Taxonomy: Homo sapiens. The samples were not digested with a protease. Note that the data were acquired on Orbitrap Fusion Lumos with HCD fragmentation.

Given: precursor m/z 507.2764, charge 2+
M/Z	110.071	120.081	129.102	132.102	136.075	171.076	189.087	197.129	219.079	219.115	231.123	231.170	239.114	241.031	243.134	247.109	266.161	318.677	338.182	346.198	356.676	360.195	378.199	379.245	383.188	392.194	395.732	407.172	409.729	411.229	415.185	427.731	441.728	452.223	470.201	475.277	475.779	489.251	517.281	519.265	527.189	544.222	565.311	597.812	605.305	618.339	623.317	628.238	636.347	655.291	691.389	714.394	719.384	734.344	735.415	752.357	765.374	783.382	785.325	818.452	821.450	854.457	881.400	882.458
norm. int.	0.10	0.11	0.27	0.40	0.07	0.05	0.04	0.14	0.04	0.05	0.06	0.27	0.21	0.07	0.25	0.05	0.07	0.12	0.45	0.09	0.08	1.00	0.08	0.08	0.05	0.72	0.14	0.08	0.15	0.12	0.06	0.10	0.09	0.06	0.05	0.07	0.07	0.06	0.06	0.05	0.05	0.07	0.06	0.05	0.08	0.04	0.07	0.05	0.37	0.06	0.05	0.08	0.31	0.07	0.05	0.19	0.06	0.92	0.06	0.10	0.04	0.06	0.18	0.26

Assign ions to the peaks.
132.102,y1+
231.170,y2+
266.161,b2+
379.245,b3+
565.311,b5+
636.347,b6+
318.677,b6++
783.382,b7+
392.194,b7++
882.458,b8+
441.728,b8++
360.195,y3-H2O+
821.450,y8-CH4SO+
618.339,b6-H2O+
719.384,b7-CH4SO+
765.374,b7-H2O+
383.188,b7-H2O++
818.452,b8-CH4SO+
854.457,a8+
475.277,prec-CH4SO++
110.071,Imm-H
475.779,prec-CH4SO++ isotope

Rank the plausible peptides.
KHIDAAM[Oxidation]VL (confident, 99%)